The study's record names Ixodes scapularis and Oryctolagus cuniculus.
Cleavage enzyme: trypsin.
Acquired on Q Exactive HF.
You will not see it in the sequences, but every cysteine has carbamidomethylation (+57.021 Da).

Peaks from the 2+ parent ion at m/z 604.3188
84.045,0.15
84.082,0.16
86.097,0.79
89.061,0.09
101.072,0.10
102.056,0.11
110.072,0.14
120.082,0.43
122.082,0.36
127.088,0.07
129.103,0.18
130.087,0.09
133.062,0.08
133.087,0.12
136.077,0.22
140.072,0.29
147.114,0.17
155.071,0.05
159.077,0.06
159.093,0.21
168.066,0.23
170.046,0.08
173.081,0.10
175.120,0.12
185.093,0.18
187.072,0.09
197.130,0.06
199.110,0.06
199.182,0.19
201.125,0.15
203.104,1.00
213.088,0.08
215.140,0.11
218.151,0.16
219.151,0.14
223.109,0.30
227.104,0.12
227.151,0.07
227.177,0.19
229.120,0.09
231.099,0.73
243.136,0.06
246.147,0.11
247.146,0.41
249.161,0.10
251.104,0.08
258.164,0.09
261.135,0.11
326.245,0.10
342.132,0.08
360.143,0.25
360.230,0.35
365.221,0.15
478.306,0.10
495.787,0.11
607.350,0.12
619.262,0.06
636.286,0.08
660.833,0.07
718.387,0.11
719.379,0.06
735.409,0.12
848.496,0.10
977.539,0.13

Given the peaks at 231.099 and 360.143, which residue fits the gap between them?
It works out to 129.044, which fits glutamate (E) (residue mass 129.043).

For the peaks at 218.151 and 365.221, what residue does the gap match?
Gap of 147.070 observed, consistent with residue mass 147.068 for phenylalanine (F).

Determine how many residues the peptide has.
10 residues long.

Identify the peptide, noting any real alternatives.
TEELQELFAK
Reliability: 0.99

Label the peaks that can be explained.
{"E-H2O immonium": 84.05, "K-NH3 immonium": 84.08, "L/I immonium": 86.10, "Q immonium": 101.07, "E immonium": 102.06, "F immonium": 120.08, "y1-H2O": 129.10, "y1-NH3": 130.09, "y1": 147.11, "y2-NH3": 201.13, "a2": 203.10, "b2-H2O": 213.09, "int EL-CO": 215.14, "y2": 218.15, "b2": 231.10, "int EL": 243.14, "b3-H2O": 342.13, "b3": 360.14, "y3": 365.22, "y4": 478.31, "y5": 607.35, "y6-NH3": 718.39, "y6": 735.41, "y7": 848.50, "y8": 977.54}

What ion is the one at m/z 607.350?
The ion observed at m/z 607.350 is y5. It represents the last 5 residues (ELFAK), charge 1+.

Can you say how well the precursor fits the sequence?
From the calculated m/z, 604.3139, an error of +8.1 ppm follows.

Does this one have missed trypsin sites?
No missed sites.